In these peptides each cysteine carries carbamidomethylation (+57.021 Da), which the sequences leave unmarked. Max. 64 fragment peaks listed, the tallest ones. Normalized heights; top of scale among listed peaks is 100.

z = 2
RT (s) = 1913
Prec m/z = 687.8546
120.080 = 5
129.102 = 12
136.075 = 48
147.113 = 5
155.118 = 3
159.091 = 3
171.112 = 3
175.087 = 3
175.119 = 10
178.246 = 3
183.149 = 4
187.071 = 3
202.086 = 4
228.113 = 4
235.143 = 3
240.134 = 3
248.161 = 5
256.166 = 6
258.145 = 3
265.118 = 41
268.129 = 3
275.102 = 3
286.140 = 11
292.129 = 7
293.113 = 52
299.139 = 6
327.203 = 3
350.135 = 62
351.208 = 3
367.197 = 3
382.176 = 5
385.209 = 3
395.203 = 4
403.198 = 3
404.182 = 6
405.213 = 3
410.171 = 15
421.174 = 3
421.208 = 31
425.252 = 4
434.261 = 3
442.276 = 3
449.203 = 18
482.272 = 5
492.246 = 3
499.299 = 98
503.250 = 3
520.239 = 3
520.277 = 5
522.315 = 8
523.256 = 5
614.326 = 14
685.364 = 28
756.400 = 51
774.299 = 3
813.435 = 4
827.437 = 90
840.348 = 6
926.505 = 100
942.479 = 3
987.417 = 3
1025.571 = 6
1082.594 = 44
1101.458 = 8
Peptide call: YEGVVAAADGPGIR
Match probability: 99%
Modified residues: none | Monoisotopic mass: 1373.6939 Da | Error: +0.5 ppm | Intensity explained: 81% | Bond coverage: 10 of 13 | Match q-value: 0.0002 | Specificity: one end was not made by the enzyme | Residues whose order the peaks leave open: Y1-E2, P11-I13
Assignments:
| m/z | ion |
|---|---|
| 136.075 | imm. Y |
| 171.112 | int VA |
| 175.119 | y1 |
| 187.071 | int EG |
| 256.166 | int GVV |
| 265.118 | a2 |
| 268.129 | int EGV-18 |
| 275.102 | b2-18 |
| 286.140 | int EGV |
| 293.113 | b2 |
| 327.203 | int GVVA |
| 350.135 | b3 |
| 385.209 | int EGVV |
| 405.213 | y9-18^2+ |
| 421.208 | a4 |
| 425.252 | y4-17 |
| 442.276 | y4 |
| 449.203 | b4 |
| 482.272 | y5-17 |
| 499.299 | y5 |
| 614.326 | y6 |
| 685.364 | y7 |
| 756.400 | y8 |
| 827.437 | y9 |
| 926.505 | y10 |
| 1025.571 | y11 |
| 1082.594 | y12 |

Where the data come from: The biological source of the sample is Prevotella intermedia ATCC 25611 = DSM 20706. Protease for the digest: trypsin. The experiment used Orbitrap Fusion Lumos as its mass spectrometer.